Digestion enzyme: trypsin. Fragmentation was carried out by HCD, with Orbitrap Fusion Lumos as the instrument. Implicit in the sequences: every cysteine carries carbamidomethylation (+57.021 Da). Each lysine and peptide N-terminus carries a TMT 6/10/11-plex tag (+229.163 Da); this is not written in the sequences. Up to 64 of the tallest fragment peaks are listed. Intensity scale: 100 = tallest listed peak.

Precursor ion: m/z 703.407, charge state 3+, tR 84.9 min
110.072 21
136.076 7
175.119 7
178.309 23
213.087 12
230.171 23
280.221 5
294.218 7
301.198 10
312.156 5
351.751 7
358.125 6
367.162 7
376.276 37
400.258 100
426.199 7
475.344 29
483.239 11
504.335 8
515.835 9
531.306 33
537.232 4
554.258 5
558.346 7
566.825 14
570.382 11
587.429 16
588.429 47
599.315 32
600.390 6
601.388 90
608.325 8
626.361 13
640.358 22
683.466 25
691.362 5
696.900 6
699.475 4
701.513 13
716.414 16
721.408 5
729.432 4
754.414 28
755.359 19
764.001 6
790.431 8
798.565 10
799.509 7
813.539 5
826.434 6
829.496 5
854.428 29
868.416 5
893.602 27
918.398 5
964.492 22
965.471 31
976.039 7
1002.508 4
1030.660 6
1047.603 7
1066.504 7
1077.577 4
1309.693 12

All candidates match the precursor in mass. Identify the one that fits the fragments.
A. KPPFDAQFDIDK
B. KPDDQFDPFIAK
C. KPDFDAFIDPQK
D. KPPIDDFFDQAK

C, peptide KPDFDAFIDPQK.

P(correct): 0.99
What each peak is:
ion	m/z
int(PD)	213.087
cleaved tag	230.171
b1 2+	294.218
y3 2+	301.198
y1	376.276
b3 2+	400.258
y2	504.335
b5 2+	531.306
b6 2+	566.825
b1	587.429
y3	601.388
b7 2+	640.358
b8 2+	696.900
y4	716.414
b9 2+	754.414
b3	799.509
y5	829.496
y7	1047.603
y9	1309.693